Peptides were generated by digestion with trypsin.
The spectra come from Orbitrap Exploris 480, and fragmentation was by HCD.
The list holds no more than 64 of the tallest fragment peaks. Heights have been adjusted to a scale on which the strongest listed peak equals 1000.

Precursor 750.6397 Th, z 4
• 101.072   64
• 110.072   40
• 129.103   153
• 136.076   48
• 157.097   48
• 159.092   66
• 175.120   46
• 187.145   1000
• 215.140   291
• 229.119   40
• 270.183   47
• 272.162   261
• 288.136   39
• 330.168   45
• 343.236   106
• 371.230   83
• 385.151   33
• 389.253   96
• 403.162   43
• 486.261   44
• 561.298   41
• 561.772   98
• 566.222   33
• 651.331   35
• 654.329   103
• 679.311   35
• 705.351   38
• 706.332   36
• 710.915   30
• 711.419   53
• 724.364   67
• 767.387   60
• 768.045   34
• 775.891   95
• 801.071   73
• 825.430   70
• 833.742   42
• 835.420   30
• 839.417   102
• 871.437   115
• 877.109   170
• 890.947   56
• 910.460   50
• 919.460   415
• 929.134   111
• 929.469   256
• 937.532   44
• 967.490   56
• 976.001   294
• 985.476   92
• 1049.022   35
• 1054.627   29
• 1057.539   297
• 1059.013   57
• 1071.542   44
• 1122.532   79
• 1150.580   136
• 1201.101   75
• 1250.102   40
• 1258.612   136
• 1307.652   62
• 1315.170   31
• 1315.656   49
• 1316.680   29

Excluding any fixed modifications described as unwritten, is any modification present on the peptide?
The answer is no.

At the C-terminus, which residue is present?
That is arginine (R).

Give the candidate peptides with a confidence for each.
TLGVIDTWYLGMVKDGKHNFYGDTLR (high)

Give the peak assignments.
a2 = 187.145; y16^2 = 919.460; y18^2 = 1057.539; y17^2 = 976.001; b2 = 215.140; b3 = 272.162; y24^3+i = 929.469; y22^3 = 877.109; internal GV-28 = 129.103; y21^2 = 1258.612; y19^2 = 1150.580; y7 = 871.437; y24^3 = 929.134; a4 = 343.236; y11^2 = 654.329; y21^3 = 839.417; y9^2 = 561.772; y3 = 389.253; y13^2 = 775.891; y8 = 985.476; b4 = 371.230; y9 = 1122.532; y20^2 = 1201.101; y20^3 = 801.071; y14^2 = 825.430; y6 = 724.364; imm. W = 159.092; y11 = 1307.652; y19^3 = 767.387; y17-17^2 = 967.490; y15^2 = 890.947; y16-18^2 = 910.460; internal GV = 157.097; imm. Y = 136.076; internal LGV = 270.183; y1 = 175.120; internal IDT = 330.168; internal DTW = 403.162; y5 = 561.298; internal ID = 229.119; imm. H = 110.072; y21-17^2 = 1250.102; internal TW = 288.136; y18^3 = 705.351; y18-17^2 = 1049.022; internal DTW-18 = 385.151; y22^2 = 1315.170